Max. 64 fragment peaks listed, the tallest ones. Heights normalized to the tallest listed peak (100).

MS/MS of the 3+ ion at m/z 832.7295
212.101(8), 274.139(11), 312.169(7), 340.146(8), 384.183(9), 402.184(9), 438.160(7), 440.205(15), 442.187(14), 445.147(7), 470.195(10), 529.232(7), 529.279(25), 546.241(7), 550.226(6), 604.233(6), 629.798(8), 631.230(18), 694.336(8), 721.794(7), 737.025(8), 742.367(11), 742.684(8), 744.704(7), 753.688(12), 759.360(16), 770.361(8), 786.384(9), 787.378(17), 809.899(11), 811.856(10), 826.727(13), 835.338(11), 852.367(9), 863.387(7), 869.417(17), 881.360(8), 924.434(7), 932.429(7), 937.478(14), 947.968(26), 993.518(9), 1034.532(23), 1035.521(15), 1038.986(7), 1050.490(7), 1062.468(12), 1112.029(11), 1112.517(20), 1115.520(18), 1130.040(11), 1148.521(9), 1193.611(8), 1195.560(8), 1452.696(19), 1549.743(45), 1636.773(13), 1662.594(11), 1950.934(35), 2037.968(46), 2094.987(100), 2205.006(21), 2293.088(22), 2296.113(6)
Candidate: TTAQGSGGTVSPHSLGQGSAGEPMGPK [90%]
Modified residues: none
Share of listed intensity explained: 42%
Bond coverage: 10 of 26
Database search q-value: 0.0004
Species: Mus musculus
Order not fixed by the main ion series: T1-A3, G7-V10, H13-L15, G16-S19, A20-E22, P23-K27
Ion assignments: y(23)+ at 2094.987; y(22)+ at 2037.968; y(16)+ at 1549.743; y(21)+ at 1950.934; y(5)+ at 529.279; y(15)+ at 1452.696; y(12)+ at 1115.520; b(5)-NH3+ at 442.187; y(17)+ at 1636.773; parent-H2O+++ at 826.727; y(24)++ at 1112.029; b(3)+ at 274.139; y(8)+ at 786.384; b(4)-H2O+ at 384.183; y(23)-H2O++ at 1038.986; b(6)-NH3+ at 529.232

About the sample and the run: The sample was taken from Mus musculus. Conditions of this sample: material: sperm from caudal epididymis; time: 8 weeks old; multiplexed genotypes: Tmem232 knockout and wild type. The peptides result from digestion with trypsin. Instrument of acquisition: timsTOF Pro. These are deconvoluted peaks, so an ion of higher charge, the precursor included, can appear at its 1+ m/z.